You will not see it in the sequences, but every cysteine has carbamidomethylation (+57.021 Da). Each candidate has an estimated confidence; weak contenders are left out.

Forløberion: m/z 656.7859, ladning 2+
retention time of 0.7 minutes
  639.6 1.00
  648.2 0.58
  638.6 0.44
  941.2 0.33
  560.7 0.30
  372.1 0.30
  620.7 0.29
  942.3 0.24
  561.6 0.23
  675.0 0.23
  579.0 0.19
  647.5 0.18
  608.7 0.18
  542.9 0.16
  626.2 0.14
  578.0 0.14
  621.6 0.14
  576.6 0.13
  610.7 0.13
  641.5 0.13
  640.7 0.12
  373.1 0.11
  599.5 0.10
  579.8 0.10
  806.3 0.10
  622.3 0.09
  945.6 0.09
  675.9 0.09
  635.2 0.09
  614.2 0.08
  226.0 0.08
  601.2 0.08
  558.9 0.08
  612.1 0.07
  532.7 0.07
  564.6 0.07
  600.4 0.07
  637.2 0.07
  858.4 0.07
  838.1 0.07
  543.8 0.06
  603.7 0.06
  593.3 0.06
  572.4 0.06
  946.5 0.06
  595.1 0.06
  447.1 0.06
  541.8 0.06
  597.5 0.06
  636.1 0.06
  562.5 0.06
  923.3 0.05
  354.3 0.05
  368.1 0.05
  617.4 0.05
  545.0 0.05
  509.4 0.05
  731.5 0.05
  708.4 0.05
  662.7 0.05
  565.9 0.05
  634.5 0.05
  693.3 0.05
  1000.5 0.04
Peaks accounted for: 372.1 (y3); 858.4 (y7); 945.6 (y8); 541.8 (y9²⁺); 599.5 (y10²⁺); 368.1 (b3); 941.2 (b8); 354.3 (y3-H2O); 923.3 (b8-H2O); 648.2 (p-H2O²⁺); 942.3 (b8 isotope); 946.5 (y8 isotope)
Best match: DDHSEELDPQK (confident, 99%)
PTMs: none | Molecular formula: C53H81N15O24 | Calculated mass: 1311.5579 Da | Error: -0.5 ppm | Share of listed intensity explained: 24% | Bonds covered: 5 of 10 | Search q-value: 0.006 | Residues whose order the peaks leave open: E5-D8, P9-K11

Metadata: Synthetic tryptic peptides representing human proteins were made in pools of about 1,000 peptides and measured by LC-MS/MS. Runs differ by peptide pool and by fragmentation method (HCD, CID, ETD, EThCD), to build a spectral library for deep-learning spectrum prediction. The sample: run type: standard; material: synthetic tryptic peptide pool. Instrument used: Orbitrap Fusion ETD. Fragmentation used: CID. Fragments were measured at unit resolution, so match them within 0.5 m/z. Sample: chemically synthesised peptides.